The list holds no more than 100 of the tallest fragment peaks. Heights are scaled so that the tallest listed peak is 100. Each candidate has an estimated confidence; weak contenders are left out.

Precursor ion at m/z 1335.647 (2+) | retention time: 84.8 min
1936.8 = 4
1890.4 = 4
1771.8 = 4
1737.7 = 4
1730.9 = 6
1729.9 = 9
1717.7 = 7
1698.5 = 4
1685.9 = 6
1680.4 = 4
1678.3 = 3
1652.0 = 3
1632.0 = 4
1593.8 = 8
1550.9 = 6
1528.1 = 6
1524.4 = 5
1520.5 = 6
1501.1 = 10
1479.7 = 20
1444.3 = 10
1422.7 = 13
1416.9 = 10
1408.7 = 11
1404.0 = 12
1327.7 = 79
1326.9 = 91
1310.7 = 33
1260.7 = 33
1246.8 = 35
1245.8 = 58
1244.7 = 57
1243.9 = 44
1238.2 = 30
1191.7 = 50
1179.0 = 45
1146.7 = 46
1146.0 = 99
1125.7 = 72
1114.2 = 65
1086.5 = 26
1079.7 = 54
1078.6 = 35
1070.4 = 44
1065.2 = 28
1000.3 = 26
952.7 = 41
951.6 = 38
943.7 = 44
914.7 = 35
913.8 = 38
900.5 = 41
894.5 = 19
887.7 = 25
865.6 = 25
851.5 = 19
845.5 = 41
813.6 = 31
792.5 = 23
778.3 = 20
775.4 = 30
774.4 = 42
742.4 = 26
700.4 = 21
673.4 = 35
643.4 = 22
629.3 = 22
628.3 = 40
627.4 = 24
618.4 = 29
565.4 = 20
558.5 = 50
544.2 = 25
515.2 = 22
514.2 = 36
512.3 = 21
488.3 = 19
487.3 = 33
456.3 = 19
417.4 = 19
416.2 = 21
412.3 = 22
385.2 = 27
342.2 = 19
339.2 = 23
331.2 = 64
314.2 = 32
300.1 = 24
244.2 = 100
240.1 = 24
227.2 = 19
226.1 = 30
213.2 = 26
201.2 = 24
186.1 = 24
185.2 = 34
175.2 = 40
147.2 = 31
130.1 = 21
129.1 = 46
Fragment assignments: y1 (147.2), y2 (244.2), y3 (331.2), y5 (558.5), y6 (673.4), y8 (900.5), y13 (1479.7), y15 (1729.9), y15++ (865.6), y21++ (1179.0), y22++ (1243.9), b2 (185.2), b3 (314.2), b4 (385.2), b5 (514.2), b6 (627.4), b7 (742.4), b8 (813.6), b10 (1078.6), b11 (1191.7), b20++ (1114.2), y1-H2O (129.1), y2-H2O (226.1), b12-H2O (1260.7), precursor-H2O++ (1326.9), y15 isotope (1730.9)
Assignment: ALEAELDAQHLSETFDNIDNLSPK
Chance of being right: 99%
Also possible: nothing close
Elemental formula: C115H180N30O43; Bond coverage: 17 of 23; Protein match: Adenomatous polyposis coli protein (Apc, Q61315); Location: 757-780; Measured neutral mass: 2669.279 Da; Order taken from the database: A1-L2, S12-D16, N17-I18

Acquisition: The sample analysed here came from Mus musculus. The sample: strain: TX1072 female embryonic stem cell line or derived clone; material: embryonic stem cell nuclear extract; extract: anti-FLAG immunoprecipitation, on-bead digest. Proteolytic enzyme: trypsin. Instrument and fragmentation method: Orbitrap Fusion, HCD. Fragment m/z values are accurate only to about 0.5.